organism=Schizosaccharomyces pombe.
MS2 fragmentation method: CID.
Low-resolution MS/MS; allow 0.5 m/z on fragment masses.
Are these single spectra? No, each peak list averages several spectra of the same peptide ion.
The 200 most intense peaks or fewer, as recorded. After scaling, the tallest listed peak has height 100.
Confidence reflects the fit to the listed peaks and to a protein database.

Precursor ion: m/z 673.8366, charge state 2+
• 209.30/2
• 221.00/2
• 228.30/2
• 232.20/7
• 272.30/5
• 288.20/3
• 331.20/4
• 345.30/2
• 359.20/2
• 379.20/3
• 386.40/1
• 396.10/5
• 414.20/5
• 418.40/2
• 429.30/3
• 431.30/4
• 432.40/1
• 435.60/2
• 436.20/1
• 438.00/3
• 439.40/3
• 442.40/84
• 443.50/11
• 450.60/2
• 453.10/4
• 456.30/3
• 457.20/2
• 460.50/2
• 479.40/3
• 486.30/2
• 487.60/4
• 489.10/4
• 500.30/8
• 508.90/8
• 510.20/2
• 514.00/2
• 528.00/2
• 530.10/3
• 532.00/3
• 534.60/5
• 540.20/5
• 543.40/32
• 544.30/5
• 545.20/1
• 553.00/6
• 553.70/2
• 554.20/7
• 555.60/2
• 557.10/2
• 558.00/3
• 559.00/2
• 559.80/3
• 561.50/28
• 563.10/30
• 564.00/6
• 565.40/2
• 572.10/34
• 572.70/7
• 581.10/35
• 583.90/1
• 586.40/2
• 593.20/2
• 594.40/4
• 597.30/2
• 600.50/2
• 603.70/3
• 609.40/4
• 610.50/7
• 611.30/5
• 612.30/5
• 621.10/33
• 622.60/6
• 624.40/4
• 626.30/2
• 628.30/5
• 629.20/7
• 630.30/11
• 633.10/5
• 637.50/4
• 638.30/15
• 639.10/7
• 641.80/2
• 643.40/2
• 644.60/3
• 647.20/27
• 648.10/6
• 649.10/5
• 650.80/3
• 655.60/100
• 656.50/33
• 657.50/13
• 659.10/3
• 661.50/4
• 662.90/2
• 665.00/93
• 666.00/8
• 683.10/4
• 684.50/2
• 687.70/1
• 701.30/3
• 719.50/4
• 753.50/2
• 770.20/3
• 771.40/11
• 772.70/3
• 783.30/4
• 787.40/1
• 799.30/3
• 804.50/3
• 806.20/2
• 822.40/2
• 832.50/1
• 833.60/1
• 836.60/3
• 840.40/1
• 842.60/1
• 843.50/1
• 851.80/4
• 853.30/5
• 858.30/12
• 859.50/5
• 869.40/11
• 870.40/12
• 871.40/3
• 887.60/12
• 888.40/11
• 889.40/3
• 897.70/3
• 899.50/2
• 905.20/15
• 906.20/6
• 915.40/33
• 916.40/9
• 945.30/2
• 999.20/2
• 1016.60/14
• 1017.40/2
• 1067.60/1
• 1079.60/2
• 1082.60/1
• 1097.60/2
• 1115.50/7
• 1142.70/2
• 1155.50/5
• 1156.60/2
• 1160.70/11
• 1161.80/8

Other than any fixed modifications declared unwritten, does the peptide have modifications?
No, none.

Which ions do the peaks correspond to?
232.20 is y2, 331.20 is b4, 414.20 is b5-H2O, 442.40 is y4, 443.50 is y4 isotope, 508.90 is y10^2, 543.40 is y5, 544.30 is y5 isotope, 581.10 is y12^2, 630.30 is y13^2, 665.00 is prec-H2O^2, 753.50 is y7-H2O, 771.40 is y7, 804.50 is b9, 858.30 is y8, 887.60 is b10-H2O, 915.40 is y9, 916.40 is y9 isotope, 1016.60 is y10, 1017.40 is y10 isotope, 1115.50 is b12, 1160.70 is y12, 1161.80 is y12 isotope

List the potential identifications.
SVGSTGSNNTPLGR, 99%

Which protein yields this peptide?
Branchpoint-bridging protein (bpb1, O74555), residues 6 to 19.

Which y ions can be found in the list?
y2, y4, y5, y7, y8, y9, y10, y12 and y13.